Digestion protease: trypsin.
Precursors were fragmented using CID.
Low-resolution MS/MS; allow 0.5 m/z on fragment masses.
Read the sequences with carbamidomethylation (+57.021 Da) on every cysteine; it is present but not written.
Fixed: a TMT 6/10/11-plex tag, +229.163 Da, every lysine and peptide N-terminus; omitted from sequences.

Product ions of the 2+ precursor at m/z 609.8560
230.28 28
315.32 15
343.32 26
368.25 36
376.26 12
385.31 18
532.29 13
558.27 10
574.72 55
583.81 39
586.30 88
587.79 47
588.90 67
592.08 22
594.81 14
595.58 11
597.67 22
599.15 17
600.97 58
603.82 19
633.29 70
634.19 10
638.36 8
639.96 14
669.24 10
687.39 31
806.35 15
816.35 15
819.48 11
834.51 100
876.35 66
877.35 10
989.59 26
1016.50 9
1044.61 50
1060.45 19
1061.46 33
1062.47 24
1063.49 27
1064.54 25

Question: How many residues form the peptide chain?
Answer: The peptide has 9 residues.

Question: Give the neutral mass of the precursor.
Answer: 1217.697 Da; that is (m/z − 1.00728) times 2.

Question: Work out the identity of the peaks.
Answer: 315.32 is a1; 343.32 is b1; 368.25 is y3-NH3; 385.31 is y3; 532.29 is y4; 586.30 is b4; 600.97 is precursor-H2O 2+; 633.29 is y5; 634.19 is y5 M+1; 687.39 is b5; 819.48 is y7; 834.51 is b6; 876.35 is y8; 877.35 is y8 M+1; 1044.61 is b8

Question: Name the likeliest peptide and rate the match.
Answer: LGGETFPLR
Conf.: secure, 99%

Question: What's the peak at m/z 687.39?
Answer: At m/z 687.39 the ion is b5, which denotes the first 5 residues (LGGET), charge 1+.

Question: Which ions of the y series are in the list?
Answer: y3, y4, y5, y7 and y8.

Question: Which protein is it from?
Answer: TRPM8 channel-associated factor 1 (Tcaf1, Q8BNE1), residues 701 to 709.

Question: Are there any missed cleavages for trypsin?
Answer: Missed sites: 0.